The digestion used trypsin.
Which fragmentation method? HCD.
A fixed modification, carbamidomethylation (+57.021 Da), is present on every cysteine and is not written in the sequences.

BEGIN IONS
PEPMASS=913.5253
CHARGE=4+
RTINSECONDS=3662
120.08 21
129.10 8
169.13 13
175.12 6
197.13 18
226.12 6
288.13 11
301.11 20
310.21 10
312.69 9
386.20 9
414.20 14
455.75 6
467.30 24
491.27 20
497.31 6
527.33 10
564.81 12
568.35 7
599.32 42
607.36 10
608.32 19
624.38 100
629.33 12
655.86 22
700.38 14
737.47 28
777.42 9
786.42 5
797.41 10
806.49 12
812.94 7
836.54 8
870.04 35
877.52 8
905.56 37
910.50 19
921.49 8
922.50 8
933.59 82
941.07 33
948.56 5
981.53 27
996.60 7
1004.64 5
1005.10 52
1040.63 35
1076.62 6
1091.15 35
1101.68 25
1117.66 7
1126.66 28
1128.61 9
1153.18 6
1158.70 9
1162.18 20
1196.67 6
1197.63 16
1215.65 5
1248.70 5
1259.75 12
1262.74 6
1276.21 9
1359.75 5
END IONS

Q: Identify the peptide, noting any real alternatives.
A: DANIKSPALAFSLAATAQAAPRIITGPAPVLPPAALR
Confidence in the match: 99%

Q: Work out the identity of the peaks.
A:
mz,ion
120.08,immonium F
169.13,internal PV-CO
175.12,y_1
197.13,internal PV
226.12,internal GPA
301.11,b_3
310.21,internal PVL
312.69,y_6^2
386.20,a_4
414.20,b_4
455.75,b_9^2
467.30,y_9^2
491.27,b_10^2
527.33,y_5
564.81,b_11^2
599.32,b_12-H2O^2
607.36,y_6-NH3
608.32,b_12^2
624.38,y_6
629.33,b_6
655.86,b_13-H2O^2
700.38,b_14^2
737.47,y_7
777.42,b_16-H2O^2
786.42,b_16^2
797.41,b_8
812.94,b_17-H2O^2
836.54,y_8
870.04,y_17^2
905.56,y_18^2
910.50,b_9
921.49,b_19^2
933.59,y_9
941.07,y_19^2
981.53,b_10
996.60,y_20-NH3^2
1005.10,y_20^2
1040.63,y_21^2
1091.15,y_22^2
1101.68,y_11
1117.66,y_34^3
1126.66,y_23^2
1128.61,b_11
1153.18,y_24-H2O^2
1158.70,y_12
1162.18,y_24^2
1196.67,b_24^2
1197.63,b_12-H2O
1259.75,y_13
1359.75,b_28^2

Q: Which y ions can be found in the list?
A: y1, y5, y6, y7, y8, y9, y11, y12, y13, y17, y18, y19, y20, y21, y22, y23, y24 and y34.

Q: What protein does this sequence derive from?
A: KH domain-containing RNA-binding protein QKI (QKI, Q96PU8), residues 206 to 242.

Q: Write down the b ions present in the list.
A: b3, b4, b6, b8, b9, b10, b11, b12, b14, b16, b19, b24 and b28.

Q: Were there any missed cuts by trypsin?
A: Cleavage did not occur after K5 and R22; the total is 2.